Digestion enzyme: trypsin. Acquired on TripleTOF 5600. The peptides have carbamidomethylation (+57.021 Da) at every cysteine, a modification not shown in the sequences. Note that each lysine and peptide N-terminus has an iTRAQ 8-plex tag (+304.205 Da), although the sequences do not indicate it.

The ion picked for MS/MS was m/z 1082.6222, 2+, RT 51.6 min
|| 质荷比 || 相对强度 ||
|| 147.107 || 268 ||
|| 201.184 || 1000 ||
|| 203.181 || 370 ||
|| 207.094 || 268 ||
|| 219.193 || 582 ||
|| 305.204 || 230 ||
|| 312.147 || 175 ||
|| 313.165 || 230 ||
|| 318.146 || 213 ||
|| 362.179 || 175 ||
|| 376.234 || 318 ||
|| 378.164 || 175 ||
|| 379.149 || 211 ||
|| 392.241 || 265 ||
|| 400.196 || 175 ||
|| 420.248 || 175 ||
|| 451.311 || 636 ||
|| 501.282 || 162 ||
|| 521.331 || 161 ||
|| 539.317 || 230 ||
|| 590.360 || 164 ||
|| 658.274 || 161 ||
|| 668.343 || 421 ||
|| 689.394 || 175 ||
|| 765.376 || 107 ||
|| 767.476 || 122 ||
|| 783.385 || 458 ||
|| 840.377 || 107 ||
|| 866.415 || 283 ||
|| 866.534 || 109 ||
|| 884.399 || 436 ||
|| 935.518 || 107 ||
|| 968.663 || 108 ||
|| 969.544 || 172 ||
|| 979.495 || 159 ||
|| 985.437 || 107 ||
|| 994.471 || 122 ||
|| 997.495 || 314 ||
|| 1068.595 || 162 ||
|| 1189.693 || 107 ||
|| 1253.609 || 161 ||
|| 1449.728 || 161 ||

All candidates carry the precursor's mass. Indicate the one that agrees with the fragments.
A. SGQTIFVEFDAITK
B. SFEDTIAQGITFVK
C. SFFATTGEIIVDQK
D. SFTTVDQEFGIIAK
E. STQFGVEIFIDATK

Result: B, SFEDTIAQGITFVK. b and y ions matched: 2 for A, 7 for B, 3 for C, 3 for D and 2 for E.

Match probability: 99%
Interpreted peaks: b(1) 392.241, y(1) 451.311, b(2) 539.317, b(3) 668.343, b(4)-18 765.376, b(4) 783.385, b(5)-18 866.415, b(5) 884.399, b(6)-18 979.495, b(6) 997.495, b(9) 1253.609, b(11)-18 1449.728